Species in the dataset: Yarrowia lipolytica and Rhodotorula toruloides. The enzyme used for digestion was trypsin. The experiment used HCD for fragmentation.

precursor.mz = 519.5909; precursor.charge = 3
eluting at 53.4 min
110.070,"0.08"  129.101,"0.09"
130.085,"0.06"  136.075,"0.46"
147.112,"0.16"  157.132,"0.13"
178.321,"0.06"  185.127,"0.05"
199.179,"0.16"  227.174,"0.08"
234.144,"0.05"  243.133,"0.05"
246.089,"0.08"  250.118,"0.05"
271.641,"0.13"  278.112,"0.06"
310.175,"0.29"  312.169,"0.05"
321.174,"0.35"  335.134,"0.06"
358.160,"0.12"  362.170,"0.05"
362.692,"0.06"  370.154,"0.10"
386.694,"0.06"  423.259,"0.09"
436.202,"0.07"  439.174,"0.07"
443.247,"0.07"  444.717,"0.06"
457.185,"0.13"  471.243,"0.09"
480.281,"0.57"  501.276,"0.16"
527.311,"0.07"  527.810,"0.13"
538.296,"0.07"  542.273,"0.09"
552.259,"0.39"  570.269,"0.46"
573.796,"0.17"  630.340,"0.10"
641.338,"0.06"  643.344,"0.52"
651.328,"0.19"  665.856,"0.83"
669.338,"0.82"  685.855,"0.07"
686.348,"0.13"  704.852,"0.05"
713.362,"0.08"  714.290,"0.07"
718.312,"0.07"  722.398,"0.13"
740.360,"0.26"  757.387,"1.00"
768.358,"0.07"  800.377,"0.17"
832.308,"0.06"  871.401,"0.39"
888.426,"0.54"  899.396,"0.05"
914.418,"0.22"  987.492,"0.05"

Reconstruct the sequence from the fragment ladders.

The neutral mass of the precursor (m/z 519.5909, 3+) is 1555.751 Da.

y series, read from the C-terminus, starting from water plus a proton (19.018):
y1 147.112: +128.094 = K
y2 310.175: +163.063 = Y
y3 423.259: +113.084 = L/I
y4 480.281: +57.022 = G
y5 643.344: +163.063 = Y
y6 757.387: +114.043 = N
y7 888.426: +131.039 = M
y8 987.492: +99.066 = V
From: last y ion; to: whole peptide (MH+); difference: 569.27 = residues not identified by this step

b ions: N-terminus first, starting mass one proton (1.007):
b 370.154: +369.147 = residues not identified by this step
b 457.185: +87.031 = S
b 570.269: +113.084 = L/I
b 669.338: +99.069 = V
b 800.377: +131.039 = M
b 914.418: +114.041 = N

Combined: (369.147 Da)SLVMNYGLYK. These steps give only the mass of each gap. Mass does not tell L from I, so L stands for either.

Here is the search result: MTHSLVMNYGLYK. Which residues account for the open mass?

Gap 369.147 -> MTH (369.147)
Its calculated mass is 1555.753 Da, and the precursor gives 1555.751.

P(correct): 0.99
Assignments:
110.070: immonium H
129.101: y1-H2O
130.085: y1-NH3
136.075: immonium Y
147.112: y1
246.089: int. MN
250.118: int. NY-CO
278.112: int. NY
310.175: y2
335.134: int. NYG
370.154: b3
423.259: y3
436.202: y7-NH3++
439.174: b4-H2O
444.717: y7++
457.185: b4
480.281: y4
542.273: a5
552.259: b5-H2O
570.269: b5
641.338: a6
643.344: y5
651.328: b6-H2O
669.338: b6
704.852: y12-NH3++
713.362: y12++
740.360: y6-NH3
757.387: y6
800.377: b7
871.401: y7-NH3
888.426: y7
914.418: b8
987.492: y8